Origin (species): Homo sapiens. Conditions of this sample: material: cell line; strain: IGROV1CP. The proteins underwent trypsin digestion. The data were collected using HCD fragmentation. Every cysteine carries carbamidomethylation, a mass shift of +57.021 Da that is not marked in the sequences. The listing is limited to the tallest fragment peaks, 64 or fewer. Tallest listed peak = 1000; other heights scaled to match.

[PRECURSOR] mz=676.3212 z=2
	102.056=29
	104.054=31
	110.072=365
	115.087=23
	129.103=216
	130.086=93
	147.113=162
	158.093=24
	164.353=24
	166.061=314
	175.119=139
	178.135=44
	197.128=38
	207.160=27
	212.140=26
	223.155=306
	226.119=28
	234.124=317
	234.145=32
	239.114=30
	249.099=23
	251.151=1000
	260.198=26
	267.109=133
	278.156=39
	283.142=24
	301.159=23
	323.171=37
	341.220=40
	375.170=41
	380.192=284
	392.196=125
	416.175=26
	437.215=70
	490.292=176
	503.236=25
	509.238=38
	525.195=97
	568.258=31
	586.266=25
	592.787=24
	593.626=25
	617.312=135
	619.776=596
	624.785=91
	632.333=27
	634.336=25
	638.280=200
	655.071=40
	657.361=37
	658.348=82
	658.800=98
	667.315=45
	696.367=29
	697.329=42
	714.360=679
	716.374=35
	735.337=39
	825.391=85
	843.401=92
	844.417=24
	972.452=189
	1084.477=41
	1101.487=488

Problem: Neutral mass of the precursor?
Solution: M = (m/z − 1.00728) × 2 = 1350.628 Da.

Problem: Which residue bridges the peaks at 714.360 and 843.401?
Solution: With a residue mass of 129.043, glutamate (E) matches the gap of 129.041.

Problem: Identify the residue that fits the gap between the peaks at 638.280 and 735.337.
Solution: With a residue mass of 97.053, proline (P) matches the gap of 97.057.

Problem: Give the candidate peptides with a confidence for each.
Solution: {"LHEEEPPQNMK": 0.99}

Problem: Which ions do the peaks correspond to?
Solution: 102.056 [immonium E], 104.054 [immonium M], 110.072 [immonium H], 129.103 [y1-18], 130.086 [y1-17], 147.113 [y1], 223.155 [a2], 226.119 [PQ internal], 239.114 [HE-28 internal], 249.099 [HE-18 internal], 251.151 [b2], 267.109 [HE internal], 278.156 [y2], 323.171 [PPQ internal], 375.170 [y3-17], 380.192 [b3], 392.196 [y3], 437.215 [PPQN internal], 503.236 [y4-17], 509.238 [b4], 525.195 [HEEE internal], 568.258 [PPQNM internal], 617.312 [y5], 619.776 [y10^2], 638.280 [b5], 667.315 [p-18^2], 697.329 [y6-17], 714.360 [y6], 735.337 [b6], 825.391 [y7-18], 843.401 [y7], 972.452 [y8], 1084.477 [y9-17], 1101.487 [y9]

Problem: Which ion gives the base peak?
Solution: Ion b2 is the peak at m/z 251.151: the first 2 residues (LH), charge 1+.